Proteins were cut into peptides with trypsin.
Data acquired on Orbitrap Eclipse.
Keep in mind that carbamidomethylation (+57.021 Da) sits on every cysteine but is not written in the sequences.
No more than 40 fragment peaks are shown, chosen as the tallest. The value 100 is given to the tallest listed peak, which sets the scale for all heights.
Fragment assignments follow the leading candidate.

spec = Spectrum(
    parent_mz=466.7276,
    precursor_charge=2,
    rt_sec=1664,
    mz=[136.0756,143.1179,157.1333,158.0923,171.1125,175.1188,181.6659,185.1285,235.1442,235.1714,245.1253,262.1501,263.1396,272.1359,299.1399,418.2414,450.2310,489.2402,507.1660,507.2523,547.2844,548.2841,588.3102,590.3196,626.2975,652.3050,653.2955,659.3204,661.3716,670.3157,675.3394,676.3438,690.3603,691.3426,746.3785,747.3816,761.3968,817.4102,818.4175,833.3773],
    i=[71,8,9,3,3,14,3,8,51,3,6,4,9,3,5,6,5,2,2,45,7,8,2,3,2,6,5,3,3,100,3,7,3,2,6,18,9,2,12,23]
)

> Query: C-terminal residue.
R, that is, arginine.

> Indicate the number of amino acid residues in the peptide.
It contains 8 residues.

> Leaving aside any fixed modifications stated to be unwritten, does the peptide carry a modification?
No modification to report.

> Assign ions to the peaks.
136.0756 imm Y; 158.0923 y(1)-NH3; 175.1188 y(1); 235.1442 a(2); 245.1253 b(2)-H2O; 262.1501 y(2); 263.1396 b(2); 450.2310 y(4); 489.2402 y(5)-H2O; 507.2523 y(5); 652.3050 y(6)-H2O; 653.2955 b(6)-H2O; 670.3157 y(6); 833.3773 y(7)

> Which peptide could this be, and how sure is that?
VYYGSTSR (confidence 99%)
Apparently also in the isolation window: LAAQEGVSR (2+, m/z 465.75): 185.1285 b(2); 418.2414 y(4); 547.2844 y(5); 675.3394 y(6); 746.3785 y(7)